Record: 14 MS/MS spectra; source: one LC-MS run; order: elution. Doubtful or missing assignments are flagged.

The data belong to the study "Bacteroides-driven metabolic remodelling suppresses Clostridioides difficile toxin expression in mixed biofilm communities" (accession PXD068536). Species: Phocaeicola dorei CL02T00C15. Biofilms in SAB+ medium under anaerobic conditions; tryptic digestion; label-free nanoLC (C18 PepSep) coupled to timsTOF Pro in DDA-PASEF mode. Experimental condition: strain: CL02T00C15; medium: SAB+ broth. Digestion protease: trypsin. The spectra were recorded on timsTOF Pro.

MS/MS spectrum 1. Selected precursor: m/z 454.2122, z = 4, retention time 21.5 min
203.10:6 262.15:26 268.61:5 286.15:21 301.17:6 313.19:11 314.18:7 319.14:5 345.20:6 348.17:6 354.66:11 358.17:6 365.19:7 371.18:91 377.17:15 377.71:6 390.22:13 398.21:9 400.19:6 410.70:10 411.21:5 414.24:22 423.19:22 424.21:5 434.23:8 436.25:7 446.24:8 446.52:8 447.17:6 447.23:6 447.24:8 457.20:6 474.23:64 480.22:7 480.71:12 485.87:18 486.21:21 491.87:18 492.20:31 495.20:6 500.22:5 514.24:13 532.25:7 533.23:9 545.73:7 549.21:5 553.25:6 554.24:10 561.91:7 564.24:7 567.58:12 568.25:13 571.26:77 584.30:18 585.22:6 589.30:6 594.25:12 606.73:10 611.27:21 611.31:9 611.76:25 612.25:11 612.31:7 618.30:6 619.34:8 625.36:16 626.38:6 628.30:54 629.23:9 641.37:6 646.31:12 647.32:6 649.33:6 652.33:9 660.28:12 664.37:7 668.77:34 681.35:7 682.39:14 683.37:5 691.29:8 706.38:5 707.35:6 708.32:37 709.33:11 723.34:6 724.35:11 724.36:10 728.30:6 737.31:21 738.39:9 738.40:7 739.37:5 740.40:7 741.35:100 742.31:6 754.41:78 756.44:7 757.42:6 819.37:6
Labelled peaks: 262.15 y2, 354.66 y6++, 365.19 NIH internal, 377.17 y3, 423.19 y7++, 447.17 DHHG internal, 480.71 y8++, 491.87 y12+++, 492.20 y12+++ isotope, 514.24 y4, 545.73 y9-NH3++, 553.25 y5-H2O, 554.24 y9++, 567.58 y14+++, 571.26 y5, 611.27 y10++, 668.77 y11++, 691.29 y6-NH3, 707.35 b6, 708.32 y6, 728.30 y12-H2O++, 737.31 y12++
Match: INIHN[+0.9840]NFDHHGHDSR
Probability: 55%
Alternatives: INIHNN[+0.9840]FDHHGHDSR (confidence 40%)
Too few site-determining ions to place the modification firmly.

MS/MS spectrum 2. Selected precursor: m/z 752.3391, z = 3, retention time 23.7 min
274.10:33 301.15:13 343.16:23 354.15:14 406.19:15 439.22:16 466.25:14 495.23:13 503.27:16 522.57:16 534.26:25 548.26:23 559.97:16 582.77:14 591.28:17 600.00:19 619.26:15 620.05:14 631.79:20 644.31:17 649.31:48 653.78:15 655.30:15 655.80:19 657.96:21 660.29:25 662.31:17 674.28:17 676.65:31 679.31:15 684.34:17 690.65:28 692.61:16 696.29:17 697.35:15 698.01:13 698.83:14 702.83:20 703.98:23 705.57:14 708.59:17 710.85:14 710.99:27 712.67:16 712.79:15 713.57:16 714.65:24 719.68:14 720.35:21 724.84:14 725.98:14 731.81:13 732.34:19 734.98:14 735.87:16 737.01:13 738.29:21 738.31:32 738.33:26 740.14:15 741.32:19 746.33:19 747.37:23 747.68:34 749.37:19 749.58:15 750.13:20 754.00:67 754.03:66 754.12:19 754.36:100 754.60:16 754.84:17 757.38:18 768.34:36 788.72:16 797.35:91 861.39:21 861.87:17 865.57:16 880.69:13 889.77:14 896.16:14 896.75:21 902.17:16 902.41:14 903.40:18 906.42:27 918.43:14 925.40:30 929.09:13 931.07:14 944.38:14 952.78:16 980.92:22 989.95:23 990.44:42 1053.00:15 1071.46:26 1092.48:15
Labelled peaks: 406.19 b3, 534.26 b4, 548.26 y4, 644.31 b5-H2O, 649.31 y5, 660.29 y18+++, 662.31 b5, 714.65 y19+++, 720.35 y6, 731.81 y14-NH3++, 746.33 parent-H2O+++, 768.34 b14++, 797.35 y15++, 861.39 y16++, 902.41 b8-H2O, 903.40 b8-NH3, 906.42 y8, 925.40 y17++, 980.92 y18-H2O++, 989.95 y18++, 1071.46 y19++
Match: LYEQQNGSADKDAN[+0.9840]ATMQNR
Probability: 80%
Alternatives: LYEQQN[+0.9840]GSADKDANATMQNR (confidence 5%); something unlisted (confidence 15%)
Too few site-determining ions to place the modification firmly.

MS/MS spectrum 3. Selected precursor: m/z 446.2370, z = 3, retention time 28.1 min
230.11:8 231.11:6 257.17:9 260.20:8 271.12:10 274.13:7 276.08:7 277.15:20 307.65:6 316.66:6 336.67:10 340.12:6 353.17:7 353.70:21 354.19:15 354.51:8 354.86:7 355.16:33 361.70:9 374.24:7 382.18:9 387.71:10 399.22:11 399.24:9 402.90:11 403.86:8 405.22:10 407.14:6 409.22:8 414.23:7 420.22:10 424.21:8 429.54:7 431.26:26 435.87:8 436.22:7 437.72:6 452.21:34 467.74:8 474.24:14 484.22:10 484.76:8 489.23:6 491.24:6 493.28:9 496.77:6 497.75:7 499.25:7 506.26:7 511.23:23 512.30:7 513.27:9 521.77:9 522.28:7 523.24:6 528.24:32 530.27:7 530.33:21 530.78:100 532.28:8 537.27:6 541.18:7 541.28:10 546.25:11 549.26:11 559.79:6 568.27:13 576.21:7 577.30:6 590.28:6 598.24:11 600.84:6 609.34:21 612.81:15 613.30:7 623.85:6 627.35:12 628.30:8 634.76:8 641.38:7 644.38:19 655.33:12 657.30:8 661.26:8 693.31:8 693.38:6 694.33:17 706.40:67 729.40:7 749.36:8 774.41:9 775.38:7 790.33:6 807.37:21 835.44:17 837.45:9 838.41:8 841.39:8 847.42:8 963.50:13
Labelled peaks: 230.11 b4++, 374.24 y4, 387.71 y8-NH3++, 414.23 y5-NH3, 431.26 y5, 528.24 b5-H2O, 530.33 y6, 546.25 b5, 627.35 y7-NH3, 644.38 y7, 693.31 b6, 774.41 y8-NH3, 790.33 b7-NH3, 807.37 b7
Match: KN[+0.9840]NTSFNVGAGVK
Probability: 55%
Alternatives: KNN[+0.9840]TSFNVGAGVK (confidence 40%)
Too few site-determining ions to place the modification firmly.
Protein match: Membrane protein (CE91St7_17410, A0A076IZG6)

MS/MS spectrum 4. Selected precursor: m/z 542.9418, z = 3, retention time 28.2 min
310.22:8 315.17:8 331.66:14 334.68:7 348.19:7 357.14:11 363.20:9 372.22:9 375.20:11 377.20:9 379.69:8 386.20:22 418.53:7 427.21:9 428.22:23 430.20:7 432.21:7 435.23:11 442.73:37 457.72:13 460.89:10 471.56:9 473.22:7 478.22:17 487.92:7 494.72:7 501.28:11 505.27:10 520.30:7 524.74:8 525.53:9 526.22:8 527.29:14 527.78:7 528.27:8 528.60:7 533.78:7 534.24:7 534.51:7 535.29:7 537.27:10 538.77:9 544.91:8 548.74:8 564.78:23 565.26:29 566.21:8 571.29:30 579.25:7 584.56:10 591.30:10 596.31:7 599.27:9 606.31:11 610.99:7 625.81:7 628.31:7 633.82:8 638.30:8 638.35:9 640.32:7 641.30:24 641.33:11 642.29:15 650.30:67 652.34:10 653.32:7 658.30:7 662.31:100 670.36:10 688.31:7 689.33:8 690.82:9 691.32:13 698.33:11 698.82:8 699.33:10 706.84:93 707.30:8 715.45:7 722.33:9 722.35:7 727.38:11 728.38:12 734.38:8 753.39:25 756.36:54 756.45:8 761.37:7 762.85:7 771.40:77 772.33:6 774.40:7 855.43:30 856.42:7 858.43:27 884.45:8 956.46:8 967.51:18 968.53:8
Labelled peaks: 310.22 b3-H2O, 386.20 TING internal, 428.22 y4, 471.56 y14+++, 527.29 y5, 537.27 parent-NH3+++, 641.30 y13-H2O++, 641.33 y6, 650.30 y13++, 653.32 b7-H2O, 698.33 y14-NH3++, 706.84 y14++, 756.36 y7, 855.43 y8, 956.46 y9
Match: LTINGN[+0.9840]GTVDNVSHGK
Probability: 65%
Alternatives: LTIN[+0.9840]GNGTVDNVSHGK (confidence 25%)
Too few site-determining ions to place the modification firmly.

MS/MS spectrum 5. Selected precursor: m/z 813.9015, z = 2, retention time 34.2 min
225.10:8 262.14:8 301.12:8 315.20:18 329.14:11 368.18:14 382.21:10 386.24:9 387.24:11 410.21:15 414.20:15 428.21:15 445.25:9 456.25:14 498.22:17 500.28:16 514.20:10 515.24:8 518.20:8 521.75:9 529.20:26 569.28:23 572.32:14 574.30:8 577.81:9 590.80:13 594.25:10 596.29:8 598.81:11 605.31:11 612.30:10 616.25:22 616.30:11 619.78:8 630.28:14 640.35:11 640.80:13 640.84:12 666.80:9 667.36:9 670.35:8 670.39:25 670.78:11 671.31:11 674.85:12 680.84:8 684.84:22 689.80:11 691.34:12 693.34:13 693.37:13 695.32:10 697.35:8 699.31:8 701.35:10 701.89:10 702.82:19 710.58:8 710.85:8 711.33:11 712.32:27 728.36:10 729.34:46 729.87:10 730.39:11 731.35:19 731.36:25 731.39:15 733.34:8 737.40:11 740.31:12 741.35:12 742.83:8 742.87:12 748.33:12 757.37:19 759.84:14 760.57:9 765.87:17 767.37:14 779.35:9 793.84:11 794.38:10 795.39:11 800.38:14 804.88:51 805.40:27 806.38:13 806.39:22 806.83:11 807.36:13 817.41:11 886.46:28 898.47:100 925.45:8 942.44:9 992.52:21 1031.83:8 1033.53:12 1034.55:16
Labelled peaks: 315.20 y3, 386.24 y4, 428.21 b5-H2O, 500.28 y5, 590.80 y11++, 670.39 y7, 804.88 parent-NH3++, 886.46 y9, 1033.53 y10, 1034.55 y10 isotope
Match: GTTSVM[+15.9949]FSEVANAPAK via the M+1 peak
Probability: 80%
Alternatives: something unlisted (confidence 20%)

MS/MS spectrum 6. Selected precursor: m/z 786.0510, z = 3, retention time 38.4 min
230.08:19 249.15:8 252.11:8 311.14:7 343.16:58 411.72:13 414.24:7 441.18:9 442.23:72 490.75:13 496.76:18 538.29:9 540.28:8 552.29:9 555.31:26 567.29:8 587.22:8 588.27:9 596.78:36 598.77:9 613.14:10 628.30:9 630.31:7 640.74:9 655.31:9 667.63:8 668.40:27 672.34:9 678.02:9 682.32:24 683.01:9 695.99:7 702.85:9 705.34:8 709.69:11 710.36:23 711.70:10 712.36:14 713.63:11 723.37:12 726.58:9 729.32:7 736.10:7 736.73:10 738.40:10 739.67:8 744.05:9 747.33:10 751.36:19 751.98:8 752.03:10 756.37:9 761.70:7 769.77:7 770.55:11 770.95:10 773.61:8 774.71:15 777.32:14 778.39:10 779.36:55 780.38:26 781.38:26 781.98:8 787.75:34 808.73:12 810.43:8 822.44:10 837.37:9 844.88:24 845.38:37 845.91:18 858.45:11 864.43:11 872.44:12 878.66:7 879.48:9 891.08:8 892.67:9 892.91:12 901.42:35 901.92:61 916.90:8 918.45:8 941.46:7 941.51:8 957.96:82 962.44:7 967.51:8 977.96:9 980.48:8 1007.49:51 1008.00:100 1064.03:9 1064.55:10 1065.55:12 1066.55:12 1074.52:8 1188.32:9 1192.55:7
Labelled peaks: 230.08 b2, 343.16 b3, 442.23 b4, 490.75 y8++, 538.29 b5-NH3, 555.31 b5, 588.27 y10-NH3++, 596.78 y10++, 668.40 b6, 682.32 y12++, 709.69 y19+++, 779.36 y14++, 780.38 parent-NH3+++, 844.88 y15++, 845.38 y15++ isotope, 892.91 y16-NH3++, 901.42 y16++, 901.92 y16++ isotope, 957.96 y17++, 980.48 y8, 1007.49 y18++, 1008.00 y18++ isotope, 1064.03 y19++, 1192.55 y10
Match: N[+0.9840]NIVLLMGHGNPDENYNANKK
Probability: 70%
Alternatives: NN[+0.9840]IVLLMGHGNPDENYNANKK (confidence 20%)
Too few site-determining ions to place the modification firmly.

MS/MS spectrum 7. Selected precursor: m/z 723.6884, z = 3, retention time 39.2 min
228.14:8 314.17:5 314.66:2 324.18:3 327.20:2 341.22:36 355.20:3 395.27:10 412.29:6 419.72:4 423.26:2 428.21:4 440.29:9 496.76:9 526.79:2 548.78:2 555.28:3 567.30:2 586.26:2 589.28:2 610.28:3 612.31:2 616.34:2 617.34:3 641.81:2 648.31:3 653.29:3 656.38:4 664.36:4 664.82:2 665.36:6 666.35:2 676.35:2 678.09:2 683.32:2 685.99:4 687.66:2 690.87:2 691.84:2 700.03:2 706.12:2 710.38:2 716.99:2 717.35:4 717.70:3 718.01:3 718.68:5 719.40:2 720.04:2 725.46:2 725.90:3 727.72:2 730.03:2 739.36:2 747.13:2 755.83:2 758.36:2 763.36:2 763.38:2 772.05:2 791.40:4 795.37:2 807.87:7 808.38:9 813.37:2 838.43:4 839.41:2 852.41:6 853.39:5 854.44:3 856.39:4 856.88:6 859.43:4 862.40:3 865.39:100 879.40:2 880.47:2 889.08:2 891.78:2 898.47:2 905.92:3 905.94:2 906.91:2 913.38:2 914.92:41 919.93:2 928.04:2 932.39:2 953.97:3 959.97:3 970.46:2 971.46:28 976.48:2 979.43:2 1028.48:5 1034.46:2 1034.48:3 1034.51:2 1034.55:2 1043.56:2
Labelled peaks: 228.14 b2, 327.20 NLV internal, 341.22 b3, 412.29 a4, 423.26 b4-NH3, 440.29 b4, 610.28 y18+++, 664.82 y12++, 685.99 y20+++, 718.01 parent-NH3+++, 795.37 y7, 807.87 y16++, 808.38 y16++ isotope, 852.41 y8, 853.39 b17-H2O++, 856.39 y17-H2O++, 856.88 y17-NH3++, 862.40 b17++, 865.39 y17++, 905.92 y18-H2O++, 914.92 y18++, 971.46 y19++, 1028.48 y20++
Match: LNLVN[+0.9840]GGGDAYNKGDYADALK
Probability: 85%
Alternatives: something unlisted (confidence 15%)
Modifications: deamidation on N5 | Intensity explained: 59%

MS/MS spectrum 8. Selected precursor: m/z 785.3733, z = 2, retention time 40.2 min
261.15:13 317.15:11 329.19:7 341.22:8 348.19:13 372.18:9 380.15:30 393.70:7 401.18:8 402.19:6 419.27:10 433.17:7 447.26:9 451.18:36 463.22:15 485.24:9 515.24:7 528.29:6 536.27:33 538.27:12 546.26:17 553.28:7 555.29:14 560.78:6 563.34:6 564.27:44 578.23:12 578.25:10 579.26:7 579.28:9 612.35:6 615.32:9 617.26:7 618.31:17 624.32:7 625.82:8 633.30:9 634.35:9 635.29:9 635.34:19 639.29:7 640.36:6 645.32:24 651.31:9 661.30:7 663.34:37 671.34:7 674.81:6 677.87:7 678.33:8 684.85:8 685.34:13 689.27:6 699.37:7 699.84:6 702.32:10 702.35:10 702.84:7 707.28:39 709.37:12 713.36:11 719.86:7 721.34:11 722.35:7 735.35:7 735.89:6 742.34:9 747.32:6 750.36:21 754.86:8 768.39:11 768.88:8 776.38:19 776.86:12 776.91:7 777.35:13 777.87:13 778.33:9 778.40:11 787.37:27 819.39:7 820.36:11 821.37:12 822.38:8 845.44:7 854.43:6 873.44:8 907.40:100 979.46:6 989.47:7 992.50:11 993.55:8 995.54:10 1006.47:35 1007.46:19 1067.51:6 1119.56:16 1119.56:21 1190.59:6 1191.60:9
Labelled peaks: 261.15 y2, 348.19 YAL internal, 380.15 b3, 433.17 b4-H2O, 447.26 YALV internal, 451.18 b4, 463.22 y4, 536.27 a5, 546.26 b5-H2O, 564.27 b5, 578.25 y5, 635.34 a6, 645.32 b6-H2O, 663.34 b6, 689.27 y6-H2O, 707.28 y6, 750.36 b7, 776.86 parent-NH3++, 820.36 y7, 845.44 b8-H2O, 907.40 y8, 992.50 b9, 1006.47 y9, 1119.56 y10, 1190.59 y11, 1191.60 y11 isotope
Match: TDYALVSLEDSN[+0.9840]NK
Probability: 85%
Alternatives: TDYALVSLEDSNN[+0.9840]K (confidence 10%)
Too few site-determining ions to place the modification firmly.
Modifications: deamidation on N12 | Intensity explained: 46%

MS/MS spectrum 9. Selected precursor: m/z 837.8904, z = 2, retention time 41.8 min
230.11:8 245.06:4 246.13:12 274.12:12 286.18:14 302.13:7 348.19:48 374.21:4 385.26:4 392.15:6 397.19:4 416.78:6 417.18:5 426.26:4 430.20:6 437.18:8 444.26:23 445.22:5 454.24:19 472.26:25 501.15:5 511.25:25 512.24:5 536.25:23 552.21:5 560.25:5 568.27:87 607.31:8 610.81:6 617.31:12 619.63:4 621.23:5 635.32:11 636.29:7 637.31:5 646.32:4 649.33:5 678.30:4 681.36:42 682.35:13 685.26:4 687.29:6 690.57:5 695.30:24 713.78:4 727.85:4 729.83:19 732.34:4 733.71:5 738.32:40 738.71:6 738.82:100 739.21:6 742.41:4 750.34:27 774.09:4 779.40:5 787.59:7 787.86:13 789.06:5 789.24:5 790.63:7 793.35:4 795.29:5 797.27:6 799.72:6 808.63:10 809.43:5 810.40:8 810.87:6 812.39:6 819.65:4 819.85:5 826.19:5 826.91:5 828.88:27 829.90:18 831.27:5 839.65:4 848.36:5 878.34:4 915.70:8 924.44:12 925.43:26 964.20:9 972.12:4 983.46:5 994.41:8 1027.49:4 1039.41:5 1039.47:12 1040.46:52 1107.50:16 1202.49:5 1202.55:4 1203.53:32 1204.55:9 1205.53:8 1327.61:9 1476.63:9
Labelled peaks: 286.18 b3, 348.19 y3, 397.19 y7-NH3++, 437.18 SWY internal, 444.26 a4, 454.24 b4-H2O, 472.26 b4, 511.25 y4, 536.25 VSWY internal, 552.21 SWYD internal, 568.27 y5, 617.31 b5-H2O, 635.32 b5, 681.36 y6, 695.30 y11++, 729.83 y12-H2O++, 732.34 b6-H2O, 738.82 y12++, 750.34 b6, 810.40 y7, 828.88 parent-H2O++, 925.43 y8, 994.41 b8, 1040.46 y9, 1107.50 b9, 1203.53 y10, 1476.63 y12
Match: VVSWYDN[+0.9840]EIGYSNK
Probability: 99%
Modifications: deamidation on N7 | Intensity explained: 59% | Protein match: NAD-dependent glyceraldehyde-3-phosphate dehydrogenase (gap, A0AB35CA05)

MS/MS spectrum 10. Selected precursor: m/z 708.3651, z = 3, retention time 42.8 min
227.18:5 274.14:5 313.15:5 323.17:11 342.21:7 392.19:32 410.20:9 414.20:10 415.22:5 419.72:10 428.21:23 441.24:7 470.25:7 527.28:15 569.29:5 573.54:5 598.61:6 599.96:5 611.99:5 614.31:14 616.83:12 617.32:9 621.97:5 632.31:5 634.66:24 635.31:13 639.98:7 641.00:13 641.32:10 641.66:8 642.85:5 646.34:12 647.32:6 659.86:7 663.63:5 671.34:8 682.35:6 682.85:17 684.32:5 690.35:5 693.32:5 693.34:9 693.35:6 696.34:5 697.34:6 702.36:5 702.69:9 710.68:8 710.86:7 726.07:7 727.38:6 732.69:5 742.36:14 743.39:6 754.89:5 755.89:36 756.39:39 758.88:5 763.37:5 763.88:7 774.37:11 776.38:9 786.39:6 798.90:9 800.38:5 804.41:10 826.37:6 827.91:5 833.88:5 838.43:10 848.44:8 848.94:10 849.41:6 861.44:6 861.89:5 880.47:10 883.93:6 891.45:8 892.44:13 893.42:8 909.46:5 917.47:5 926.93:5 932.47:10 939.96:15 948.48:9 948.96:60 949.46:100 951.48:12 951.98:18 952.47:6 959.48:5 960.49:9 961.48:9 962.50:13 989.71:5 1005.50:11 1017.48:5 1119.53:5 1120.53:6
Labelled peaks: 227.18 b2, 342.21 b3, 527.28 b5, 617.32 b12++, 646.34 y6, 684.32 y13-NH3++, 702.36 parent-H2O+++, 702.69 parent-NH3+++, 742.36 y14++, 798.90 y15++, 891.45 y17++, 939.96 y18-H2O++, 948.96 y18++, 949.46 y18++ isotope, 1005.50 y19++, 1119.53 y11, 1120.53 y11 isotope
Match: LIDGQLVQHGN[+0.9840]GIMLDGDVK
Probability: 70%
Alternatives: something unlisted (confidence 30%)

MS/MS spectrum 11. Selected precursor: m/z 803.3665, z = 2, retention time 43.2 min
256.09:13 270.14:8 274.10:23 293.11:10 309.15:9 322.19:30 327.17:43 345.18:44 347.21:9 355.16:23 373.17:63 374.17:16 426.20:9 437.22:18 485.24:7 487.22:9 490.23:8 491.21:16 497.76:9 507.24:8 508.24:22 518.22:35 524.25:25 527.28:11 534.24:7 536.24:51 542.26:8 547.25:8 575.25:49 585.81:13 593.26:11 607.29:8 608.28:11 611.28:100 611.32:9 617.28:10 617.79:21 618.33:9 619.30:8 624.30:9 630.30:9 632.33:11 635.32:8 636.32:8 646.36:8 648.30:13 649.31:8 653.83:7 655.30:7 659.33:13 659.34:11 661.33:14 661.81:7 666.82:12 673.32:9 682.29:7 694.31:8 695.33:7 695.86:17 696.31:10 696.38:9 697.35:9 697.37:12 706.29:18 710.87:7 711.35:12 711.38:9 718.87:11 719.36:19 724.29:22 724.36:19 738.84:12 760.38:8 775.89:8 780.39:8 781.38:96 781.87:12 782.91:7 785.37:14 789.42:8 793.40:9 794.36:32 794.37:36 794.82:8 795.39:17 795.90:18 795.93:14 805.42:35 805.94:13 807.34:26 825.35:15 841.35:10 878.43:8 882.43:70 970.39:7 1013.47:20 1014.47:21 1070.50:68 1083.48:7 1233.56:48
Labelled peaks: 635.32 b6, 636.32 b6 isotope, 694.31 y6-H2O, 841.35 y7, 970.39 y8, 1083.48 y9
Match: AFGVM[+15.9949]IEEDGMAYR via the M+1 peak
Probability: 25%
Alternatives: something unlisted (confidence 75%)

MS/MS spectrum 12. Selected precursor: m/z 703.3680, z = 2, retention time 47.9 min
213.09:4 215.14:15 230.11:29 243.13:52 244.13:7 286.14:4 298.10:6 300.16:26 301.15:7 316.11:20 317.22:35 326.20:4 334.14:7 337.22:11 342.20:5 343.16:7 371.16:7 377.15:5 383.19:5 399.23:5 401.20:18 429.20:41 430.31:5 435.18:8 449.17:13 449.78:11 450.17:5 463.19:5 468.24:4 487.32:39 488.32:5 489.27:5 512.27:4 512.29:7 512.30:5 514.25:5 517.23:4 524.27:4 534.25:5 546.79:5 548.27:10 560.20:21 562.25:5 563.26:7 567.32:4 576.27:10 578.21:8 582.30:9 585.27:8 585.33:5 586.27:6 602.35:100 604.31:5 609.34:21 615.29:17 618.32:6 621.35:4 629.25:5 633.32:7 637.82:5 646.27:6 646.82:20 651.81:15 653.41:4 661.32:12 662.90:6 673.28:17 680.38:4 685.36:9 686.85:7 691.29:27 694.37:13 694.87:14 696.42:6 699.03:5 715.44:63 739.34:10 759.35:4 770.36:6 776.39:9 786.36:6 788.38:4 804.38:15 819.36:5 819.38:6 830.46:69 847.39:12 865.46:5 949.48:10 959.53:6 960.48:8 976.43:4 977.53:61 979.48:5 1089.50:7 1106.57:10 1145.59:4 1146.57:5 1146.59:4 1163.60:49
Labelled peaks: 215.14 a2, 243.13 b2, 286.14 LN[+0.9840]G internal, 300.16 b3, 316.11 EGE internal, 317.22 y3, 334.14 GEF internal, 399.23 LN[+0.9840]GI internal, 401.20 a4, 429.20 b4, 430.31 y4, 449.17 GEFD internal, 463.19 EGEF internal, 487.32 y5, 489.27 y9++, 548.27 a5, 576.27 b5, 582.30 y11++, 585.33 y6-NH3, 602.35 y6, 637.82 y12-H2O++, 646.82 y12++, 673.28 b6-H2O, 691.29 b6, 694.37 parent-H2O++, 694.87 parent-H2O++ isotope, 715.44 y7, 804.38 b7, 830.46 y8, 959.53 y9-H2O, 976.43 b9, 977.53 y9, 1089.50 b10, 1106.57 y10, 1145.59 y11-H2O, 1146.57 y11-NH3, 1146.59 y11-H2O isotope, 1163.60 y11
Match: LEGEFDLN[+0.9840]GILGK
Probability: 99%
Modifications: deamidation on N8 | Intensity explained: 64%

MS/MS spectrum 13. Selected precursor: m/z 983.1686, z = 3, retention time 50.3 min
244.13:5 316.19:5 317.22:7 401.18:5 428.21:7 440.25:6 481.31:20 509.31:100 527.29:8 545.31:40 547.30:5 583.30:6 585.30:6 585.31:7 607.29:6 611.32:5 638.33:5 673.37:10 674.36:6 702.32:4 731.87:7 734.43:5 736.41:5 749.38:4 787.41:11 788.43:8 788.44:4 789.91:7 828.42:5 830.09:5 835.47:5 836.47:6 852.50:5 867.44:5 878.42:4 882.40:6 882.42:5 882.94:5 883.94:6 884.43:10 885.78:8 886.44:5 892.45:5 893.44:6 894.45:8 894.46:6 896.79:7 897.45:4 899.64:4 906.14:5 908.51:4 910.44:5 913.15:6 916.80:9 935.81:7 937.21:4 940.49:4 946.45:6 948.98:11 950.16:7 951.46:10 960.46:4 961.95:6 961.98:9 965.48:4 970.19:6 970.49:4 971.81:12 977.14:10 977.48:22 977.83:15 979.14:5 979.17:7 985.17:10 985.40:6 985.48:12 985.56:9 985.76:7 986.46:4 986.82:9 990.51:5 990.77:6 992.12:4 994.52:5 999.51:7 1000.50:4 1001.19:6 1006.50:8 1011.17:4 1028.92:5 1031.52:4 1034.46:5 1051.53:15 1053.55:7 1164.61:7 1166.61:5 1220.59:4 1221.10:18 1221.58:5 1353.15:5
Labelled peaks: 317.22 y3, 428.21 PQTT internal, 481.31 a5, 509.31 b5, 545.31 y5, 638.33 y12-NH3++, 673.37 y7, 734.43 b7, 787.41 y8, 835.47 b8, 882.42 y17++, 977.48 parent-NH3+++, 1006.50 y19++, 1051.53 y10, 1164.61 y11, 1166.61 b11-H2O
Match: VVNPVPQTTFTGEN[+0.9840]GLQLTYNGAPMLGK
Probability: 80%
Alternatives: something unlisted (confidence 20%)

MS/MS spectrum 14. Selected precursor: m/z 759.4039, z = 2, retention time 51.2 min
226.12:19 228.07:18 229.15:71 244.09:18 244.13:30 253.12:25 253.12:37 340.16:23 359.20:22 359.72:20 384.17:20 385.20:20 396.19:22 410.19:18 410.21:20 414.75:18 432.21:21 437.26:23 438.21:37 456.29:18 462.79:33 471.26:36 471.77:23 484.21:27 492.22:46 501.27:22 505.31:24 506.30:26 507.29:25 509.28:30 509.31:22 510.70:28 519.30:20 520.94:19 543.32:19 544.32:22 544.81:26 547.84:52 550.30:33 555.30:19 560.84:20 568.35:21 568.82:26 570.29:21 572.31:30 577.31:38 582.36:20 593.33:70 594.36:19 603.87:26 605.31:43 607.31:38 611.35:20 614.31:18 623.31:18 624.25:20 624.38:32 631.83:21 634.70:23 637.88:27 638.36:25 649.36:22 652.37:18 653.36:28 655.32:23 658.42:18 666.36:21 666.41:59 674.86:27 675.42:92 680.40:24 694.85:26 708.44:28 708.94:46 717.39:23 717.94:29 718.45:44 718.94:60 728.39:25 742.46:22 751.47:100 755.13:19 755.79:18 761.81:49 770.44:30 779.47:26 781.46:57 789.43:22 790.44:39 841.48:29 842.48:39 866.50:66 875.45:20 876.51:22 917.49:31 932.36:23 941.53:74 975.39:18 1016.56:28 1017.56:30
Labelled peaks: 484.21 b5-NH3, 492.22 y4, 605.31 y5, 789.43 y7, 790.44 y7 isotope, 917.49 y8, 1016.56 y9, 1017.56 y9 isotope
Match: GTVNEVQALLMDAR via the M+1 peak
Probability: 45%
Alternatives: something unlisted (confidence 55%)